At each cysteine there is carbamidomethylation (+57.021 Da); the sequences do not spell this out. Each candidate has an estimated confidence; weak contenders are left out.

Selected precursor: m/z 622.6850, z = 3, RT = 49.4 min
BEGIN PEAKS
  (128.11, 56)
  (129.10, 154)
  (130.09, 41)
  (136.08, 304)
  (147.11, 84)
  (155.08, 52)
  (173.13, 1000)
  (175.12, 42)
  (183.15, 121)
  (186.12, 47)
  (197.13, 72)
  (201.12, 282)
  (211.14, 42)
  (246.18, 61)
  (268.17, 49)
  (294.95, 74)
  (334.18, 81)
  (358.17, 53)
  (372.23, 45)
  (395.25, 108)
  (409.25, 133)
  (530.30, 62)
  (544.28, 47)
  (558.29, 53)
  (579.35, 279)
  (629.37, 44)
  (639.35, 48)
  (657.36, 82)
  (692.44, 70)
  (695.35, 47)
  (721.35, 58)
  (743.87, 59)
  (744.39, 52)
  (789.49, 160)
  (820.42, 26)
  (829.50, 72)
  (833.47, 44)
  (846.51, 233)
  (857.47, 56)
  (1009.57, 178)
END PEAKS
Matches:
1. SIVGGKDSIYGPIGIYVK (0.99)
Chemical formula: C87H140N20O25
Calculated mass: 1865.0299 Da
Precursor mass error: +1.8 ppm
Matched intensity: 84%
Backbone bonds with an ion: 11 of 17
Protein: Pro-interleukin-16 (IL16, Q14005)
Protein positions: 230-247
Peak assignments: {"a2": 173.13, "immonium Y": 136.08, "b2": 201.12, "y5": 579.35, "y8": 846.51, "y9": 1009.57, "y7": 789.49, "y1-H2O": 129.10, "y3": 409.25, "int. PI-CO": 183.15, "y7^2": 395.25, "y1": 147.11, "b7": 657.36, "int. IYG": 334.18, "y6": 692.44, "y2": 246.18, "b9": 857.47, "int. GGKD": 358.17, "b8": 744.39, "int. GP": 155.08, "int. GPI": 268.17, "b7-H2O": 639.35, "int. GK": 186.12, "a7": 629.37, "y16^2": 833.47, "int. PI": 211.14, "y1-NH3": 130.09}

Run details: The biological source of the sample is Homo sapiens. The fragments were produced by HCD.